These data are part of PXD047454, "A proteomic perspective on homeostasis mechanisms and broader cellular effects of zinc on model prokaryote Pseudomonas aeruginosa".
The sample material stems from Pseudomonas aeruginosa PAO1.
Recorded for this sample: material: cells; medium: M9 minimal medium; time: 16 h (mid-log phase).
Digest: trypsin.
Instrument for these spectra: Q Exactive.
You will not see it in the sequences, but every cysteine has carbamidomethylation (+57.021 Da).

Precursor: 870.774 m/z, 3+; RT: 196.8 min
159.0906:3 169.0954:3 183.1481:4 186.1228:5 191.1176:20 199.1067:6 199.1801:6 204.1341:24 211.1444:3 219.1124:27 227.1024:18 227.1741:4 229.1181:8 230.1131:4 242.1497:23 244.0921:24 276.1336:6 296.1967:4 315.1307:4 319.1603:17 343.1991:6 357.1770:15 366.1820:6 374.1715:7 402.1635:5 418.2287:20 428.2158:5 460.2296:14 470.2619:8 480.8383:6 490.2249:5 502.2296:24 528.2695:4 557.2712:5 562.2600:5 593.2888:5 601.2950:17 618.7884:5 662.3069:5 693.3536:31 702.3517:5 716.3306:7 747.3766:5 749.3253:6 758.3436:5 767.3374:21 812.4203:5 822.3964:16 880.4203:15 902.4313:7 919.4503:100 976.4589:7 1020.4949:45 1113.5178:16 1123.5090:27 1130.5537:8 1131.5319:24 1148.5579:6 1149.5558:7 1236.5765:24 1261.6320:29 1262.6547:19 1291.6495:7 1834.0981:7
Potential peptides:
1. FAFSDQALDQLILQTPEFQVDGK (confidence 99%)
PTMs: none
Elemental formula: C119H180N28O38
Calculated monoisotopic mass: 2609.3013 Da
Matched intensity: 84%
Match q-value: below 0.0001
Source protein: Periplasmic chaperone PpiD (ppiD, Q9I2T8)
Protein's organism: Pseudomonas aeruginosa
Residues the ladder does not order: F1-A2, S4-A7, D9-Q10, F18-Q19, G22-K23
Labelled peaks:
159.0906 3 ?
169.0954 3 ?
183.1481 4 ?
186.1228 5 y2-H2O+
191.1176 20 a2+
199.1067 6 int. TP
199.1801 6 int. LI-CO
204.1341 24 y2+
211.1444 3 ?
219.1124 27 b2+
227.1024 18 int. PE
227.1741 4 int. LI
229.1181 8 int. LD
230.1131 4 int. QT
242.1497 23 int. QL
244.0921 24 int. DQ
276.1336 6 int. FQ
296.1967 4 ?
315.1307 4 int. DQA
319.1603 17 y3+
343.1991 6 int. LQT
357.1770 15 int. LDQ
366.1820 6 b3+
374.1715 7 int. PEF
402.1635 5 int. SDQA
418.2287 20 y4+
428.2158 5 int. DQAL
460.2296 14 y8++
470.2619 8 int. LDQL
480.8383 6 ?
490.2249 5 int. FQVD
502.2296 24 int. PEFQ
528.2695 4 y5-H2O+
557.2712 5 ?
562.2600 5 ?
593.2888 5 ?
601.2950 17 int. PEFQV
618.7884 5 ?
662.3069 5 ?
693.3536 31 y6+
702.3517 5 ?
716.3306 7 ?
747.3766 5 ?
749.3253 6 b7-H2O+
758.3436 5 ?
767.3374 21 b7+
812.4203 5 ?
822.3964 16 y7+
880.4203 15 b8+
902.4313 7 y8-NH3+
919.4503 100 y8+
976.4589 7 ?
1020.4949 45 y9+
1113.5178 16 ?
1123.5090 27 b10+
1130.5537 8 y10-H2O+
1131.5319 24 y10-NH3+
1148.5579 6 y10+
1149.5558 7 y10+ M+1
1236.5765 24 b11+
1261.6320 29 y11+
1262.6547 19 ?
1291.6495 7 ?
1834.0981 7 ?